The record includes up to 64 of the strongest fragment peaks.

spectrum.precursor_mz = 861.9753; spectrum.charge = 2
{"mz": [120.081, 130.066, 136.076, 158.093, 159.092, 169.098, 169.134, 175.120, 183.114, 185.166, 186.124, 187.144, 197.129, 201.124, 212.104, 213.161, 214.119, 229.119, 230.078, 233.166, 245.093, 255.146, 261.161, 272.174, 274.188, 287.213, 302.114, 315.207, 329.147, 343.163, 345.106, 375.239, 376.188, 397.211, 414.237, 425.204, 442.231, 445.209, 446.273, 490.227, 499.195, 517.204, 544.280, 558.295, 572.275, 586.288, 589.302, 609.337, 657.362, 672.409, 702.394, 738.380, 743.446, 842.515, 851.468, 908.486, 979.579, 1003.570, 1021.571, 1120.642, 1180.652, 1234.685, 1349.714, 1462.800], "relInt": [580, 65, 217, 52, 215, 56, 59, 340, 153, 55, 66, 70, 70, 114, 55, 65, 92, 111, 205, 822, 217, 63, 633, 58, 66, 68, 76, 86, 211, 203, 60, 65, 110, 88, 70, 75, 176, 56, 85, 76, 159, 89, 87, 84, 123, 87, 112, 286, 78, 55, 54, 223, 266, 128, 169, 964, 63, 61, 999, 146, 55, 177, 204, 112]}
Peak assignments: {"175.120": "y1 +R", "274.188": "y2 +V", "375.239": "y3 +T", "446.273": "y4 +A", "609.337": "y5 +Y", "738.380": "y6 +E", "851.468": "y7 +L", "908.486": "y8 +G", "1021.571": "y9 +L", "1120.642": "y10 +V", "1234.685": "y11 +N", "1349.714": "y12 +D", "1462.800": "y13 +I", "261.161": "b2 +IF", "158.093": "y1-NH3", "1003.570": "y9-H2O", "586.288": "b5-NH3", "233.166": "a2", "183.114": "internal TV-H2O", "185.166": "internal VL-CO", "186.124": "internal NV-CO", "201.124": "internal TV", "213.161": "internal VL", "214.119": "internal NV", "229.119": "internal ID", "230.078": "internal DN", "329.147": "internal DNV", "343.163": "internal IDN", "376.188": "internal FID", "442.231": "internal IDNV", "120.081": "imm F", "136.076": "imm Y"}
Putative peptide: IFIDNVLGLEYATVR, probability 0.99
Elemental formula: C80H127N19O23 | Calculated mass: 1721.9352 Da | Matched intensity: 73% | Backbone bonds with an ion: 13 of 14 | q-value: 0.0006 | Neutral mass: 1721.936 Da

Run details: The proteins had been digested by trypsin. The instrument in this experiment was Q Exactive; ions were fragmented by HCD.